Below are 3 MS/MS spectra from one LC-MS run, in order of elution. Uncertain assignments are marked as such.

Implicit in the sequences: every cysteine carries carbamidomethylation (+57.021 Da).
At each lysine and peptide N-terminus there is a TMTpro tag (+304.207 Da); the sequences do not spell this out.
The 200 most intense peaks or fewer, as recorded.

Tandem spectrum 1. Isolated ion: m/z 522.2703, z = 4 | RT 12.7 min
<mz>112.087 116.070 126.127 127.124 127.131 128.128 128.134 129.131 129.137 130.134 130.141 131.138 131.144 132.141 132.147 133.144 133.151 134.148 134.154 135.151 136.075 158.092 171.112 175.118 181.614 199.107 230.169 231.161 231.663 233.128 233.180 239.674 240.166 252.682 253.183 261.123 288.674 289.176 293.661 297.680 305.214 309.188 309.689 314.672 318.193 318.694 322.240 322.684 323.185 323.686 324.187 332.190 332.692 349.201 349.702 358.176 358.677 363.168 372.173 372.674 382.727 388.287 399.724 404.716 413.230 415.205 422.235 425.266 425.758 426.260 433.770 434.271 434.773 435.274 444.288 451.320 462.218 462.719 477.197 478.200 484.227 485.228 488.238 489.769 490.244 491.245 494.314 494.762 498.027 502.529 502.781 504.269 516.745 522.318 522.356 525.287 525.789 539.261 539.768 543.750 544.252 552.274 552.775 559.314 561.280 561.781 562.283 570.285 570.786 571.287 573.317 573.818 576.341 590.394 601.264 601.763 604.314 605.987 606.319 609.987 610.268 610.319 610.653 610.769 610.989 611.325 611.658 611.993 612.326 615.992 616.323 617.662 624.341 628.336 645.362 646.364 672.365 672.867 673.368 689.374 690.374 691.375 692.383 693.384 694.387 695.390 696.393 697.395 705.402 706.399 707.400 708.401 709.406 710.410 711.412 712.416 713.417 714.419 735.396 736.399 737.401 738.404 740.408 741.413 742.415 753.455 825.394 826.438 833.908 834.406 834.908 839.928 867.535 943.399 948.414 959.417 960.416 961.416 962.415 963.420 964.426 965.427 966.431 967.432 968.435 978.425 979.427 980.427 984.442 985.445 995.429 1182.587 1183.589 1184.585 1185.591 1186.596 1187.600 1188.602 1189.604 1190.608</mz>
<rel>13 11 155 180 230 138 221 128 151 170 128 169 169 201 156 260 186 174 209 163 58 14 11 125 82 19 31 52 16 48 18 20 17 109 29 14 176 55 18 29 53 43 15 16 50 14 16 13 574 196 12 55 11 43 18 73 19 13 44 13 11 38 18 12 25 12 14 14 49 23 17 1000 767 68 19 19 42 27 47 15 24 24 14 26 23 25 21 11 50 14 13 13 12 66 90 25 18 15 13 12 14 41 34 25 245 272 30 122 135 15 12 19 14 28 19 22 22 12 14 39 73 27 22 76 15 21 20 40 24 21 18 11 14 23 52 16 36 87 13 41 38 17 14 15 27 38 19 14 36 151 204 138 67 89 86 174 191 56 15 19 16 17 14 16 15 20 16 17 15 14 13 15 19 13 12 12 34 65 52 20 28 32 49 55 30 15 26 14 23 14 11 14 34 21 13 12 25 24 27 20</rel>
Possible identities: {"RDS[Phospho]PTYDPYKR": "99%"}
Chemical formula: C77[13C]14H143N20[15N]4O29P
Explained intensity: 63%
Residues whose order the peaks leave open: P4-T5, Y6-D7, P8-K10
Interpreted peaks: y1 175.118 | y4 867.535 | y4++ 434.271 | y6++ 573.317 | y8++ 672.365 | b1++ 231.161 | b2 576.341 | b2++ 288.674 | b3++ 372.173 | b7++ 610.268 | y1-NH3 158.092 | y2-NH3 590.394 | y3-NH3 753.455 | y4-NH3++ 425.758 | b2-NH3 559.314 | b3-H3PO4 645.362 | b3-H3PO4++ 323.185 | b3-H2O++ 363.168 | b5-H3PO4++ 422.235 | b5-H2O++ 462.218 | b6-H2O++ 543.750 | b7-H3PO4++ 561.280 | b7-H2O++ 601.264 | int PT-CO 171.112 | int PT 199.107 | int PY-CO 233.128 | int PY 261.123 | int PTYD 477.197 | immonium R-NH3 112.087 | immonium Y 136.075 | tag ion 305.214 | reporter ion 126.127 | reporter ion 127.124 | reporter ion 127.131 | reporter ion 128.128 | reporter ion 128.134 | reporter ion 129.131 | reporter ion 129.137 | reporter ion 130.134 | reporter ion 130.141 | reporter ion 131.138 | reporter ion 131.144 | reporter ion 132.141 | reporter ion 132.147 | reporter ion 133.144 | reporter ion 133.151 | reporter ion 134.148 | reporter ion 134.154 | reporter ion 135.151 | b1++ 13C 231.663 | b2++ 13C 289.176 | b3-H3PO4++ 13C 323.686 | b3-H3PO4++ 13C2 324.187 | b3++ 13C 372.674 | y4-NH3++ 13C 426.260 | y4++ 13C 434.773 | y4++ 13C2 435.274 | b5-H2O++ 13C 462.719 | int PTYD 13C 478.200 | b6-H2O++ 13C 544.252 | b7-H3PO4++ 13C 561.781 | b7-H3PO4++ 13C2 562.283 | b7-H2O++ 13C 601.763 | b7++ 13C 610.769 | b3-H3PO4 13C 646.364

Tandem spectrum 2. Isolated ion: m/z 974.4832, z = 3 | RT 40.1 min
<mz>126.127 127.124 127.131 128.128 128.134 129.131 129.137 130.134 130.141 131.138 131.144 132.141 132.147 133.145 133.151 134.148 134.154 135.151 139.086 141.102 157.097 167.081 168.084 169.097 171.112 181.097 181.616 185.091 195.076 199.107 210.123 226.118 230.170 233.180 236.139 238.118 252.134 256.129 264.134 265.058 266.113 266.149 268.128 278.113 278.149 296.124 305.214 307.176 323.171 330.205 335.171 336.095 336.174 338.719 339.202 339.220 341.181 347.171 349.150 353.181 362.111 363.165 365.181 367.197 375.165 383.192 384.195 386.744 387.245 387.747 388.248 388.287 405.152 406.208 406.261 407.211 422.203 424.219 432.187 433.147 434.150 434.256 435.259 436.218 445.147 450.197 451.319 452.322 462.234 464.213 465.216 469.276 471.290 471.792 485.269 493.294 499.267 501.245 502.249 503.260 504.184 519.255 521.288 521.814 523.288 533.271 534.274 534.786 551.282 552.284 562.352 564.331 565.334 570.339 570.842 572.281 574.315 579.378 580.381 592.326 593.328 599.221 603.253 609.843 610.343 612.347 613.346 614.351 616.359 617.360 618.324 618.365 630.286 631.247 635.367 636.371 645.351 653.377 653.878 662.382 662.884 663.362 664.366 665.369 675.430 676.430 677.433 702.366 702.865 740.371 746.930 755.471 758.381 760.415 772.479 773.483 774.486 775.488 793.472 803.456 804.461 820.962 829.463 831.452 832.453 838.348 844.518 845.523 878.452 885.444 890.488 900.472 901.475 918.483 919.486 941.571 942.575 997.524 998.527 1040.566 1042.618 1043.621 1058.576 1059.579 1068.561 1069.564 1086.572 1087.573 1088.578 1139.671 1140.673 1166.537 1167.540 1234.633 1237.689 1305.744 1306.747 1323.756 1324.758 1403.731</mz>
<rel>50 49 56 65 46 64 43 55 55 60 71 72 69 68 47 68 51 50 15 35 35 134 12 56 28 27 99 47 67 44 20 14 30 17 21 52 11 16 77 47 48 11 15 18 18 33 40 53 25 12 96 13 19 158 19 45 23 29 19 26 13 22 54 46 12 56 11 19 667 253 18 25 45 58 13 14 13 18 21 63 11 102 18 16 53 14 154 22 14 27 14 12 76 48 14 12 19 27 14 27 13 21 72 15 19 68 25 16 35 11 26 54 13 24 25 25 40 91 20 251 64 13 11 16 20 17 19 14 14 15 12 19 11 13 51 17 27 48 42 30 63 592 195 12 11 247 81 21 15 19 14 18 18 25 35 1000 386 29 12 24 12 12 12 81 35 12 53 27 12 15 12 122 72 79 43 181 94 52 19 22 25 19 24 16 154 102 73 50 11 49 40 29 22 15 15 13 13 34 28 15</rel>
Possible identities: {"ESAAPASPAPS[Phospho]PAPS[Phospho]PTPAPPQK": "45%", "ESAAPAS[Phospho]PAPS[Phospho]PAPSPTPAPPQK": "40%", "ESAAPAS[Phospho]PAPSPAPS[Phospho]PTPAPPQK": "15%"}
The doubt is over which residue is modified.
Interpreted peaks for the leading candidate: y1 451.319 | y2 579.378 | y3 676.430 | y3++ 338.719 | y4 773.483 | y4++ 387.245 | y5 844.518 | y6 941.571 | y6++ 471.290 | y7 1042.618 | y7++ 521.814 | y8 1139.671 | y8++ 570.339 | y10 1403.731 | y10++ 702.366 | b1 434.256 | b2 521.288 | b3 592.326 | b4 663.362 | b5 760.415 | b6 831.452 | b7 918.483 | b9 1086.572 | y2-NH3 562.352 | y3-NH3++ 330.205 | y4-H2O 755.471 | y10-H3PO4 1305.744 | y10-H3PO4++ 653.377 | b3-H2O 574.315 | b4-H2O 645.351 | b7-H2O 900.472 | b8-H2O 997.524 | b9-H2O 1068.561 | a1 406.261 | a2 493.294 | a3 564.331 | a4 635.367 | a6 803.456 | a7 890.488 | a9 1058.576 | int AP-CO 141.102 | int SP-CO 157.097 | int SP-H2O 167.081 | int AP 169.097 | int PT-CO 171.112 | int PT-H2O 181.097 | int SP 185.091 | int PT 199.107 | int PQ 226.118 | int PAS-H2O 238.118 | int PAS 256.129 | int PS[Phospho] 265.058 | int PAP 266.149 | int PPQ 323.171 | int APS[Phospho] 336.095 | int PASP 353.181 | int PS[Phospho]P 362.111 | int PTPA 367.197 | int PASPA 424.219 | int PAPS[Phospho] 433.147 | int PAPS[Phospho]PT 631.247 | tag ion 305.214 | reporter ion 126.127 | reporter ion 127.124 | reporter ion 127.131 | reporter ion 128.128 | reporter ion 128.134 | reporter ion 129.131 | reporter ion 129.137 | reporter ion 130.134 | reporter ion 130.141 | reporter ion 131.138 | reporter ion 131.144 | reporter ion 132.141 | reporter ion 132.147 | reporter ion 133.145 | reporter ion 133.151 | reporter ion 134.148 | reporter ion 134.154 | reporter ion 135.151 | int SP-H2O 13C 168.084 | y3++ 13C 339.220 | y4++ 13C 387.747 | y4++ 13C2 388.248 | int PAPS[Phospho] 13C 434.150 | b1 13C 435.259 | y1 13C 452.322 | y6++ 13C 471.792 | a3 13C 565.334 | y8++ 13C 570.842 | y2 13C 580.381 | b3 13C 593.328 | a4 13C 636.371 | y10-H3PO4++ 13C 653.878 | b4 13C 664.366 | b4 13C2 665.369 | y3 13C 677.433 | y10++ 13C 702.865 | y4 13C 774.486 | y4 13C2 775.488 | a6 13C 804.461 | b6 13C 832.453 | y5 13C 845.523 | b7-H2O 13C 901.475 | b7 13C 919.486 | y6 13C 942.575 | b8-H2O 13C 998.527 | y7 13C 1043.621 | a9 13C 1059.579 | b9-H2O 13C 1069.564 | b9 13C 1087.573 | b9 13C2 1088.578 | y8 13C 1140.673 | y10-H3PO4 13C 1306.747

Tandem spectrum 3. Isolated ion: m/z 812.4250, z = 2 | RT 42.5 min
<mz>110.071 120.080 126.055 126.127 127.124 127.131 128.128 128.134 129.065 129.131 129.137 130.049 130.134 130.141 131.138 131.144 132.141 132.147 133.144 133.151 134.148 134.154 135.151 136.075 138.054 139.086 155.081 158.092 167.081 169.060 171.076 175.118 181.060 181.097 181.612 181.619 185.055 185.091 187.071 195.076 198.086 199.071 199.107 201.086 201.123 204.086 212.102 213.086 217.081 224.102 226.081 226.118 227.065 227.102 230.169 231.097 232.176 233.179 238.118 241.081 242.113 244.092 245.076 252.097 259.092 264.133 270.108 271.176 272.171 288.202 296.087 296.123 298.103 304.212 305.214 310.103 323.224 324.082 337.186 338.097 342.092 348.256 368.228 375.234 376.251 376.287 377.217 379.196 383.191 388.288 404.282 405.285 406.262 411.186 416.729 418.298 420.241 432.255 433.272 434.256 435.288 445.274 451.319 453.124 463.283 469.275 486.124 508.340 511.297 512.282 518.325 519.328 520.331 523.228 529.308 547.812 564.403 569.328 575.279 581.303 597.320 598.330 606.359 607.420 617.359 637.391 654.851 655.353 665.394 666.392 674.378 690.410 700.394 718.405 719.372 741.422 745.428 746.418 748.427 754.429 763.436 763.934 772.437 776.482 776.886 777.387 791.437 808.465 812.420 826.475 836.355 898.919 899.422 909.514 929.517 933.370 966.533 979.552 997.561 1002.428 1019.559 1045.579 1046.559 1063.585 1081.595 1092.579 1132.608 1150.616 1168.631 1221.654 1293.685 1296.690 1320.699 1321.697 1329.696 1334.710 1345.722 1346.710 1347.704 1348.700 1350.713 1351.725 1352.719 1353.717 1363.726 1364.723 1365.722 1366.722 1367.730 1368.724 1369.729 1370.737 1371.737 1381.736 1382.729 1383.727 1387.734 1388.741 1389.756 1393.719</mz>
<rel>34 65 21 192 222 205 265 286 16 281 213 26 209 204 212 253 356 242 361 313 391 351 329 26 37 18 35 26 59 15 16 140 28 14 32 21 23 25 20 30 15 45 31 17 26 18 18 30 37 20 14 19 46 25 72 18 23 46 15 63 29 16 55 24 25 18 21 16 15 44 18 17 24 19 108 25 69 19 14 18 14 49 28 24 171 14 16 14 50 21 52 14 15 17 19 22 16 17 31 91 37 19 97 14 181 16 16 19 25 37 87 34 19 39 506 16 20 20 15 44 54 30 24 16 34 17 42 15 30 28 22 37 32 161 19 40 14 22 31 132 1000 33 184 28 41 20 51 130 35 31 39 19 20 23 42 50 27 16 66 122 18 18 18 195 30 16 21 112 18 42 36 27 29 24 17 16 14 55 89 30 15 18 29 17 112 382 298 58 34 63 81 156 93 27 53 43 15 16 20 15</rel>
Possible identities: {"ASPGTPLS[Phospho]PGSLR": "99%"}
Chemical formula: C61[13C]7H116N17[15N]2O24P
Explained intensity: 60%
Residues whose order the peaks leave open: P3-G4, P6-S8
Interpreted peaks: y1 175.118 | y2 288.202 | y3 375.234 | y4 432.255 | y5 529.308 | b1 376.251 | b2 463.283 | b4 617.359 | b5 718.405 | y1-NH3 158.092 | y2-NH3 271.176 | y5-H2O 511.297 | y5-NH3 512.282 | y8-H3PO4 808.465 | y9-H3PO4 909.514 | y10-H3PO4 966.533 | y11-H3PO4 1063.585 | y12-H3PO4 1150.616 | b2-H2O 445.274 | b5-H2O 700.394 | b8-H3PO4 997.561 | a1 348.256 | a2 435.288 | a5 690.410 | p-H3PO4++ 763.436 | p++ 812.420 | int PG 155.081 | int SP-H2O 167.081 | int TP-H2O 181.097 | int SP 185.091 | int TP 199.107 | int SL 201.123 | int SPG-H2O 224.102 | int SPG 242.113 | tag ion 305.214 | reporter ion 126.127 | reporter ion 127.124 | reporter ion 127.131 | reporter ion 128.128 | reporter ion 128.134 | reporter ion 129.131 | reporter ion 129.137 | reporter ion 130.134 | reporter ion 130.141 | reporter ion 131.138 | reporter ion 131.144 | reporter ion 132.141 | reporter ion 132.147 | reporter ion 133.144 | reporter ion 133.151 | reporter ion 134.148 | reporter ion 134.154 | reporter ion 135.151 | p-H3PO4++ 13C 763.934

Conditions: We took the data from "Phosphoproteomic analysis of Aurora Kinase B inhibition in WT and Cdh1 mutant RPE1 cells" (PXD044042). The sample originates from Homo sapiens. The study asks how inhibition of Aurora kinase B with barasertib changes protein phosphorylation in wild-type and Cdh1 mutant RPE1 cells. Conditions were multiplexed with TMT16 labelling, and phosphopeptides were enriched and analysed; both runs hold the pooled labelled mix. Conditions of this sample: strain: RPE1; material: cells; tmt mix: wild type and Cdh1 mutant, barasertib and untreated. Digested with trypsin. Instrument: Orbitrap Eclipse (fragmentation by HCD).